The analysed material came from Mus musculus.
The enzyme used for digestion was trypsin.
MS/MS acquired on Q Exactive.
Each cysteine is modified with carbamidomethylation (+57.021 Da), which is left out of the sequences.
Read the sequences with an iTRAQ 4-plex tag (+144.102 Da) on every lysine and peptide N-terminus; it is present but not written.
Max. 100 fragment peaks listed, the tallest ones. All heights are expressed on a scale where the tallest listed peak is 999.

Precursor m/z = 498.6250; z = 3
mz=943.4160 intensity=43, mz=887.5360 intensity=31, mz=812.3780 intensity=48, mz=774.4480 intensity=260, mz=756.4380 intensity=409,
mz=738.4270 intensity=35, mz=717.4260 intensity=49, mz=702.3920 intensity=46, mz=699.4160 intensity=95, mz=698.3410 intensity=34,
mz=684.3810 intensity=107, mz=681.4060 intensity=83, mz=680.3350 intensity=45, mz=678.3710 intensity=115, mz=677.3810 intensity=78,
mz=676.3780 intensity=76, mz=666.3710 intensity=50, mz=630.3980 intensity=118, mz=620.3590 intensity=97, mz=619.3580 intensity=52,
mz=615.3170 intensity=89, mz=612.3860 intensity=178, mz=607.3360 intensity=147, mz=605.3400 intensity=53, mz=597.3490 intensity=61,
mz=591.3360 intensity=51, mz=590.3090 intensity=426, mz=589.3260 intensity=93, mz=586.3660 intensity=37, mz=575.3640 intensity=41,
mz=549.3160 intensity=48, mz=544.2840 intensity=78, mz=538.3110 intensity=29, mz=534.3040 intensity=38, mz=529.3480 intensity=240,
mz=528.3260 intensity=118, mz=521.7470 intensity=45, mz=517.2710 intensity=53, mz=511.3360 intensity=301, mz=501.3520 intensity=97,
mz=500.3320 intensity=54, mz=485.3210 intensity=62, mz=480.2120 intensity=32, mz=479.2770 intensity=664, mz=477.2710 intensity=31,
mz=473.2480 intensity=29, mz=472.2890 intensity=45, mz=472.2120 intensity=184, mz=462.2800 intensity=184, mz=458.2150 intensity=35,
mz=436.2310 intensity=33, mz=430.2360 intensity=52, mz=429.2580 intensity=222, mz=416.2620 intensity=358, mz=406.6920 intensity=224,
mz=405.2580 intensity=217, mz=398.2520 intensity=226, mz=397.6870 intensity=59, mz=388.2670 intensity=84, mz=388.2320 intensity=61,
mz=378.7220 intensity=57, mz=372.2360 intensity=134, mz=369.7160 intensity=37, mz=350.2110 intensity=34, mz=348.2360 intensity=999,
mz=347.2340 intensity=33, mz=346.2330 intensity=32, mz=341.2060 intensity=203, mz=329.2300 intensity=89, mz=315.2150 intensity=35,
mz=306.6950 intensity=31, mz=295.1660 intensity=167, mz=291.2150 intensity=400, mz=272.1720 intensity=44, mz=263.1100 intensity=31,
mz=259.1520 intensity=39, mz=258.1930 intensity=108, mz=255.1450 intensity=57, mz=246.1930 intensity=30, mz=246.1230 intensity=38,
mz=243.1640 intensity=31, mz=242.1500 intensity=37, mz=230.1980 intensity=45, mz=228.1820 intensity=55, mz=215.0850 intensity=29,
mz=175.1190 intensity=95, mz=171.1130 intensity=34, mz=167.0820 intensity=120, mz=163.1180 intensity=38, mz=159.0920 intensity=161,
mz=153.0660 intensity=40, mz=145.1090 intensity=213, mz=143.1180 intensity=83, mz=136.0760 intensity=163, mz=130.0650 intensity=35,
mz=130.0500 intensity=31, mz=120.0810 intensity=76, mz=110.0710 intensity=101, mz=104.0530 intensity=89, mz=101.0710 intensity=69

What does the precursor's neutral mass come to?
The value is 1492.853 Da, the product of (m/z − 1.00728) and 3.

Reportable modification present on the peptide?
No, none.

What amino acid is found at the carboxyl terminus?
Lysine (K)

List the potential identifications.
IASLTSGLQMGK
Match probability: 0.99

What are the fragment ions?
m/z 101.0710: Q immonium
m/z 104.0530: M immonium
m/z 143.1180: GL-CO internal
m/z 145.1090: tag ion
m/z 171.1130: GL internal
m/z 230.1980: a1
m/z 242.1500: LQ internal
m/z 258.1930: b1
m/z 291.2150: y1
m/z 329.2300: b2
m/z 348.2360: y2
m/z 388.2670: a3
m/z 398.2520: b3-H2O
m/z 416.2620: b3
m/z 479.2770: y3
m/z 501.3520: a4
m/z 511.3360: b4-H2O
m/z 529.3480: b4
m/z 589.3260: y4-H2O
m/z 590.3090: y4-NH3
m/z 607.3360: y4
m/z 612.3860: b5-H2O
m/z 630.3980: b5
m/z 699.4160: b6-H2O
m/z 717.4260: b6
m/z 756.4380: b7-H2O
m/z 774.4480: b7
m/z 887.5360: b8

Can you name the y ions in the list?
y1, y2, y3 and y4.

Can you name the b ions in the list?
b1, b2, b3, b4, b5, b6, b7 and b8.

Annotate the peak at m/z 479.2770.
m/z 479.2770 is due to y3, that is, the last 3 residues (MGK), charge 1+.

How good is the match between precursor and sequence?
Calculation gives m/z 498.6248, hence an error of +0.3 ppm.